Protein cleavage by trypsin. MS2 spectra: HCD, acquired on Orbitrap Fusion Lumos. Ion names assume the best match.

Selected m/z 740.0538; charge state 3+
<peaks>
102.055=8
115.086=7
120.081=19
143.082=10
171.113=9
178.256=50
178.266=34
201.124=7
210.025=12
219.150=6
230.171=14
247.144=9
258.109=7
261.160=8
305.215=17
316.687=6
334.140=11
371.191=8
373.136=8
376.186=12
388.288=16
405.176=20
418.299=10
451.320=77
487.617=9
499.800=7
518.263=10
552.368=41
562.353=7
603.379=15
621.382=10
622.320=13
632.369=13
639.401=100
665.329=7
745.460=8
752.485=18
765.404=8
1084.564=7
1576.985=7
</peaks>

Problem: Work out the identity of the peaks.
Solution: Imm-E = 102.055, a2 = 115.086, Imm-F = 120.081, b2 = 143.082, internal-LG = 171.113, internal-IS = 201.124, internal-FV-CO = 219.150, internal-FV = 247.144, internal-GAE = 258.109, internal-IF = 261.160, tag ion = 305.215, internal-AFD = 334.140, internal-LGAE = 371.191, internal-GAED = 373.136, internal-FDI = 376.186, b4 = 405.176, y1 = 451.320, b5 = 518.263, y2 = 552.368, y3 = 639.401, b6 = 665.329, y4 = 752.485, y7 = 1084.564

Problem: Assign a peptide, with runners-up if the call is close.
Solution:
* AAFDIFVLGAEDGC[Carbamidomethyl]ISTK[TMTpro] (confident)

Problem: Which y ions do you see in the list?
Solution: y1, y2, y3, y4 and y7.

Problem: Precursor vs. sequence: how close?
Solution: With a calculated m/z of 740.0510, the error comes to +3.8 ppm.

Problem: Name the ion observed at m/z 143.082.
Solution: Peak m/z 143.082 -> b2: the first 2 residues (AA), charge 1+.